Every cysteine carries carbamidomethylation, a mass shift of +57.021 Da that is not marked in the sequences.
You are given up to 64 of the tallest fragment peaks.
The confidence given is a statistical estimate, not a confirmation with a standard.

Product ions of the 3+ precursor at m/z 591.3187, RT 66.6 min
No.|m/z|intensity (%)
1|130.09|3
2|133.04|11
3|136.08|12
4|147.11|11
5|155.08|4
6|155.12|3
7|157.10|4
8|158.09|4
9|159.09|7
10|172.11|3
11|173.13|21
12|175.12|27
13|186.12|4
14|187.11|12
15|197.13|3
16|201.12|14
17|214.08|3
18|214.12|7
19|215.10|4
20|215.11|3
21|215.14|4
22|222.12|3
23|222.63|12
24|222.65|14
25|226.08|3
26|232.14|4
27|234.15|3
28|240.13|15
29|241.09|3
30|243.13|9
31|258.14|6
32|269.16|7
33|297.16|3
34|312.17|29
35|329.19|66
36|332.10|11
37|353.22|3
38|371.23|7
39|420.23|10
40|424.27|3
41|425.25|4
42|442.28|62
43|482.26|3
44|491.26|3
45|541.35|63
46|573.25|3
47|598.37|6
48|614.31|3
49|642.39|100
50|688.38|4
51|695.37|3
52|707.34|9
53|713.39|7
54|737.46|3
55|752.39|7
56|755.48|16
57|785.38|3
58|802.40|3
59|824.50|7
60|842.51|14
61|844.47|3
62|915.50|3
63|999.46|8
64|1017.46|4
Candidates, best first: {"EKLENVGCSLTVLPGR": "confident, 99%"}
Calculated mass: 1770.9298 Da
Mass error: +2.5 ppm
Share of listed intensity explained: 77%
Cleavages seen: 12 of 15
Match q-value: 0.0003
Protein: Large ribosomal subunit protein uL15/eL18 domain-containing protein (KK1_034015, A0A151RPL3)
Protein's organism: Cajanus cajan
Neutral mass: 1770.934 Da
Residues the ladder does not order: E1-K2, E4-N5, G7-C8
Explained peaks: y1 = 175.12, y2 = 232.14, y3 = 329.19, y4 = 442.28, y5 = 541.35, y6 = 642.39, y7 = 755.48, y8 = 842.51, b2 = 258.14, b3 = 371.23, b5 = 614.31, b6 = 713.39, b9 = 1017.46, y1-NH3 = 158.09, y2-NH3 = 215.11, y3-NH3 = 312.17, y4-H2O = 424.27, y4-NH3 = 425.25, y7-H2O = 737.46, y8-H2O = 824.50, b2-H2O = 240.13, b3-H2O = 353.22, b4-H2O = 482.26, b6-H2O = 695.37, b7-H2O = 752.39, b9-H2O = 999.46, internal PG = 155.08, internal VG = 157.10, internal SL-CO = 173.13, internal NV-CO = 186.12, internal LT-H2O = 197.13, internal SL = 201.12, internal NV = 214.12, internal LT = 215.14, internal LE = 243.13, imm C(cam) = 133.04

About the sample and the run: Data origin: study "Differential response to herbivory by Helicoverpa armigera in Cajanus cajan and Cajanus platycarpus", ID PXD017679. Origin (species): Cajanus cajan. Experimental condition: material: leaf. The digest was prepared with trypsin. The mass spectrometer used for acquisition was Q Exactive HF.